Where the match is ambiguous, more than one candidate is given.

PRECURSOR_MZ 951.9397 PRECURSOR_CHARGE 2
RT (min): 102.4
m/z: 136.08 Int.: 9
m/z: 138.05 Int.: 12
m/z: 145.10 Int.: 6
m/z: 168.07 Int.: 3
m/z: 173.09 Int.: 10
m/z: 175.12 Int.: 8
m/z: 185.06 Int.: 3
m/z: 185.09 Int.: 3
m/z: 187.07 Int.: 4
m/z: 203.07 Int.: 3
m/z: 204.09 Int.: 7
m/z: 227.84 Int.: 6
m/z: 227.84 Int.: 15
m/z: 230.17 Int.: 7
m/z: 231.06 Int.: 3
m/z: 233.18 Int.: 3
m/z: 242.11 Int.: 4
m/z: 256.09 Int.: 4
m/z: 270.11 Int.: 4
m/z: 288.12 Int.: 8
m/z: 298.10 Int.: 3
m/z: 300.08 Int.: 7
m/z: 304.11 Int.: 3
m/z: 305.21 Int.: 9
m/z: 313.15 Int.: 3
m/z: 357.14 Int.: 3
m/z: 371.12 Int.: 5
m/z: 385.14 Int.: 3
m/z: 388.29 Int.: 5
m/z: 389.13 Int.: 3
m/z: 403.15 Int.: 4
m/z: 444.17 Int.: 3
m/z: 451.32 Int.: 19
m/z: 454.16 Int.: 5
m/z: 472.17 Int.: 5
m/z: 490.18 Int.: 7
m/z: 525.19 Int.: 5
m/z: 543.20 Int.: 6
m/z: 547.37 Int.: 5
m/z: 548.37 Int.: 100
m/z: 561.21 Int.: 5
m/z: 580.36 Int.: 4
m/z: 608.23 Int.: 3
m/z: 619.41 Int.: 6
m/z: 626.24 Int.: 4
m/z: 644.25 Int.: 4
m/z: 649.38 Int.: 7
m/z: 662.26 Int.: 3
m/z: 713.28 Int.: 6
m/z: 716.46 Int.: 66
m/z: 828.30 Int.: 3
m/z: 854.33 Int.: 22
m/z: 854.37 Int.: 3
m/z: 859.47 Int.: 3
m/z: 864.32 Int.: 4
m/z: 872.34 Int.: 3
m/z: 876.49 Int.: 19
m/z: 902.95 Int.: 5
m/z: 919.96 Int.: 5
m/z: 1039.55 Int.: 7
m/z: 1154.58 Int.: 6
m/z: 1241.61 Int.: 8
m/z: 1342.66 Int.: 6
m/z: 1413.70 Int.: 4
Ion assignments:
m/z 451.32: y1
m/z 548.37: y2
m/z 619.41: y3
m/z 716.46: y4
m/z 876.49: y5
m/z 1039.55: y6
m/z 1154.58: y7
m/z 1241.61: y8
m/z 1342.66: y9
m/z 1413.70: y10
m/z 173.09: b2
m/z 288.12: b3
m/z 403.15: b4
m/z 490.18: b5
m/z 561.21: b6
m/z 662.26: b7
m/z 864.32: b9
m/z 859.47: y5-17
m/z 270.11: b3-18
m/z 385.14: b4-18
m/z 472.17: b5-18
m/z 543.20: b6-18
m/z 644.25: b7-18
m/z 145.10: a2
m/z 185.06: int. DS-18
m/z 187.07: int. AD
m/z 203.07: int. DS
m/z 231.06: int. DD
m/z 304.11: int. TSD
m/z 389.13: int. ADDS
m/z 136.08: imm(Y)
m/z 305.21: cleaved tag
Call: TADDSATSDYC(cam)PAPK(tmtpro) (confidence 99%)
Calculated mass: 1901.8638 Da | Explained intensity: 66% | Protein: DNA (cytosine-5)-methyltransferase 3B (DNMT3B, Q9UBC3) | Taxon: Homo sapiens | Observed mass: 1901.865 Da | Residues the ladder does not order: T1-A2

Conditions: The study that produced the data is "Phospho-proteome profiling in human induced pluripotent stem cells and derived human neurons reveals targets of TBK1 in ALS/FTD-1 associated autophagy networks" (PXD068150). Biological source: Homo sapiens. Sample details: method: TMTpro 18-plex, Orbitrap HCD MS2. The protein sample was treated with trypsin for digestion. The data were collected using HCD fragmentation.